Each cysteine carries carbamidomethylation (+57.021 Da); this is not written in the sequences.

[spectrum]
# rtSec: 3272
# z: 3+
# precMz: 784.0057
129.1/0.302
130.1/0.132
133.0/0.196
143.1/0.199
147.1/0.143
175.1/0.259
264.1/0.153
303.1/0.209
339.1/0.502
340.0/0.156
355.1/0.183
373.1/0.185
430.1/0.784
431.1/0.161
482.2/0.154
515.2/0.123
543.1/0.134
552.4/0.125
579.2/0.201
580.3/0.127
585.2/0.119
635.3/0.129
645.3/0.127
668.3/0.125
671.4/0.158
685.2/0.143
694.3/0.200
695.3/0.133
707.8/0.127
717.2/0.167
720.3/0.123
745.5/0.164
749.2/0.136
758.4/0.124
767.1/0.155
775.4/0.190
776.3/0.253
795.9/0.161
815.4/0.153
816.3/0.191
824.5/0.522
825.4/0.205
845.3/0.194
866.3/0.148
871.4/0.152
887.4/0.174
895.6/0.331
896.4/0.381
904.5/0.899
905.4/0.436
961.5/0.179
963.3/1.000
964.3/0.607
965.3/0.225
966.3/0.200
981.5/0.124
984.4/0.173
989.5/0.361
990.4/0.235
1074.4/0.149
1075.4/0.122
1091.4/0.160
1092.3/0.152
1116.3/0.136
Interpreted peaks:
175.1: y1+ +R
303.1: y2+ +K
579.2: y4+ +FE
694.3: y5+ +D
866.3: y7+ +GD
963.3: y8+ +P
482.2: y8++
1091.4: y9+ +Q
745.5: y12++ +FNH
795.9: y13++ +T
824.5: y14++ +G
904.5: y15++ +C
989.5: y17++ +GL
373.1: b3+ +[-17.0265]-QTC
430.1: b4+ +G
543.1: b5+ +L
1074.4: y9-NH3+
685.2: b6-H2O+ or b12-H2O++
431.1: b4+ isotope
964.3: y8+ isotope
1075.4: y9-NH3+ isotope
Proposed peptides:
1) [-17.0265]-QTCGLCGTFNHQPGDDFEKR	high, 99%
PTMs: cyclisation to pyroglutamate on the N-terminus; Formula: C98H144N30O34S2; Precursor mass error: +2.1 ppm; Observed mass: 2348.995 Da

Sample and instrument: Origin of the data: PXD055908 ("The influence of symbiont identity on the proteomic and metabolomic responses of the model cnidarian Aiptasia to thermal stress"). Species: Exaiptasia diaphana. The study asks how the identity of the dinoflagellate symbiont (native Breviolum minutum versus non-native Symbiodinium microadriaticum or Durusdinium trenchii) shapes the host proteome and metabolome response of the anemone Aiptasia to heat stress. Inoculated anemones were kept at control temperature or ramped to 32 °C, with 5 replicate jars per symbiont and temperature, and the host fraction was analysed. Recorded for this sample: material: host tissue fraction (symbionts removed). enzyme=trypsin. Fragmentation was carried out by HCD, with Orbitrap Fusion Lumos as the instrument. Expect fragment mass errors of up to 0.5 m/z.